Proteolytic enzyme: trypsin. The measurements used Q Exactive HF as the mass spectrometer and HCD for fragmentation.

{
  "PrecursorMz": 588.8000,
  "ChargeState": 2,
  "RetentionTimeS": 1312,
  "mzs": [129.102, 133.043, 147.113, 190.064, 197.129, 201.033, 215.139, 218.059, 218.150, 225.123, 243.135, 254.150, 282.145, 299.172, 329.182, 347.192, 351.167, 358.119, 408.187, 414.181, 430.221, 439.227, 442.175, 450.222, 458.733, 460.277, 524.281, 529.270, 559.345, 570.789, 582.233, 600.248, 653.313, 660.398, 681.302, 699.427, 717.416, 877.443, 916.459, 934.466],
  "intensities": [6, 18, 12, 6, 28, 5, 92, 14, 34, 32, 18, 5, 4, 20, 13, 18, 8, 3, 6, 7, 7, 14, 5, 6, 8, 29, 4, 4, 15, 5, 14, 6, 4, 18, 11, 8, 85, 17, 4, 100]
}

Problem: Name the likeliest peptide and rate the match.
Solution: ELGC(+57.02)GTVLEAK
Confidence in the match: 99%

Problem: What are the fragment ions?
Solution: y9 (934.466) | a2 (215.139) | y7 (717.416) | y2 (218.150) | b2-H2O (225.123) | y4 (460.277) | imm. C(cam) (133.043) | y3 (347.192) | y6 (660.398) | b2 (243.135) | y8 (877.443) | y5 (559.345) | y8²⁺ (439.227) | internal GC(+57.02) (218.059) | y3-H2O (329.182) | y1 (147.113) | y9-H2O²⁺ (458.733) | y8-H2O²⁺ (430.221) | internal GC(+57.02)-CO (190.064) | b6-H2O (600.248) | y1-H2O (129.102) | b4-H2O (442.175) | y9-H2O (916.459) | b3-H2O (282.145) | y10²⁺ (524.281)

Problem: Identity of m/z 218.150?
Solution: The ion at m/z 218.150 is y2, corresponding to the last 2 residues (AK), charge 1+.